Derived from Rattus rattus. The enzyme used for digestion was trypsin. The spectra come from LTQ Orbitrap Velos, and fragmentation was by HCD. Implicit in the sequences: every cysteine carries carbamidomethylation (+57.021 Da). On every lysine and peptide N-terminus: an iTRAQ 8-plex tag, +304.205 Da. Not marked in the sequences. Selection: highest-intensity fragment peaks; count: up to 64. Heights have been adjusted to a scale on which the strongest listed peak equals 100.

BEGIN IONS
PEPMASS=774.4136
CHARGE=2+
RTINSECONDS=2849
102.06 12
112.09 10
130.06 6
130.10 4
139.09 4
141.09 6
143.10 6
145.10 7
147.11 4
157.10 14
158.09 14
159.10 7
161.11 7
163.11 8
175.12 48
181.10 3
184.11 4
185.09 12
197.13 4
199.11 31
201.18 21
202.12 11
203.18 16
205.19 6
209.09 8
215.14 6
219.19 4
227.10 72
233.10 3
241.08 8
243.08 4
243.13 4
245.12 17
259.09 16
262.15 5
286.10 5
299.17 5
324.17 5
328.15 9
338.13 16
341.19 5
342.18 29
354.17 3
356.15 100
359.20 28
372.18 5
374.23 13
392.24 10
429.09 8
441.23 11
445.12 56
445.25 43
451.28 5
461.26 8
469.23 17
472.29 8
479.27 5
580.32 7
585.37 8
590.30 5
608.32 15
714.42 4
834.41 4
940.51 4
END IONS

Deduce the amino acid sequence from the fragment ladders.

Precursor at m/z 774.4136 and 2+, hence neutral mass 1546.813 Da.

From the C-terminus, the y series, with water plus one proton (19.018) as its origin:
y1 175.12: +156.10 = R
y2 262.15: +87.03 = S
y3 359.20: +97.05 = P
y4 472.29: +113.09 = L/I
y5 585.37: +113.08 = L/I
y6 714.42: +129.05 = E
y8 940.51: +226.09 = perhaps E + P (order unknown)
Last y -> MH+ (whole peptide): 607.31 = a stretch that the mass alone does not identify

b series, N-terminal end first, starting from the mass of a proton (1.007):
b1 392.24: +391.23 = S with the terminal +304.21
b2 479.27: +87.03 = S
b3 608.32: +129.05 = E
b5 834.41: +226.09 = perhaps E + P (order unknown)

Sequence with mass gaps: SSE[226.09]ELLPSR. Leu and Ile weigh the same, so both are written L.

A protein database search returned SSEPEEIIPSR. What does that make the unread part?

PE weighs 226.095, for the gap of 226.09.
Calculated mass 1546.815 Da; observed 1546.813 Da.

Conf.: secure, 99%
Ions assigned: 175.12 [y1+] | 262.15 [y2+] | 359.20 [y3+] | 472.29 [y4+] | 585.37 [y5+] | 714.42 [y6+] | 940.51 [y8+] | 392.24 [b1+] | 479.27 [b2+] | 608.32 [b3+] | 834.41 [b5+] | 158.09 [y1-NH3+] | 245.12 [y2-NH3+] | 341.19 [y3-H2O+] | 342.18 [y3-NH3+] | 461.26 [b2-H2O+] | 590.30 [b3-H2O+] | 451.28 [a2+] | 580.32 [a3+] | 338.13 [int(EPE-H2O)] | 354.17 [int(EEI-H2O)] | 356.15 [int(EPE)] | 372.18 [int(EEI)] | 469.23 [int(PEEI)] | 102.06 [imm(E)] | 112.09 [imm(R-NH3)]